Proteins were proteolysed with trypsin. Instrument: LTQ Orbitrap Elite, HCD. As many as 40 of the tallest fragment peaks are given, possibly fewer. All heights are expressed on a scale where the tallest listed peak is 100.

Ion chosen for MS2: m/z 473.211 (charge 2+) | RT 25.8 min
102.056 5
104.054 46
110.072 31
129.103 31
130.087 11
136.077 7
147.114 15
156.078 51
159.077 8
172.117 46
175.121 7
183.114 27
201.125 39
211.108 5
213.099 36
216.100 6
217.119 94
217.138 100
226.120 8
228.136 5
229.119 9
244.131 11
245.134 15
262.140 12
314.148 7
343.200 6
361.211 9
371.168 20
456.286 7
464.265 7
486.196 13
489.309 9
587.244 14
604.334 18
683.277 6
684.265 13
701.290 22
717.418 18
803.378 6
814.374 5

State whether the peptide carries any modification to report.
None to report.

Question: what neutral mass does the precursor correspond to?
It comes to 944.407 Da, via (m/z − 1.00728) × 2.

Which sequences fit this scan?
MLNTDGTGH 99%

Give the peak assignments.
ion	m/z
y1 +H	156.08
y2 +G	213.10
y3 +T	314.15
y4 +G	371.17
y5 +D	486.20
y6 +T	587.24
y7 +N	701.29
y8 +L	814.37
b2 +ML	245.13
y7-18	683.28
y7-17	684.27
a2	217.14
int. GT	159.08
int. NT	216.10
int. LN	228.14
imm. M	104.05
imm. H	110.07
Likely interfering peptide: EVIDKVDK/2 at m/z 473.27, with y1 147.11, b2 229.12, y2 262.14, y3 361.21, y4 489.31, y5 604.33, y6 717.42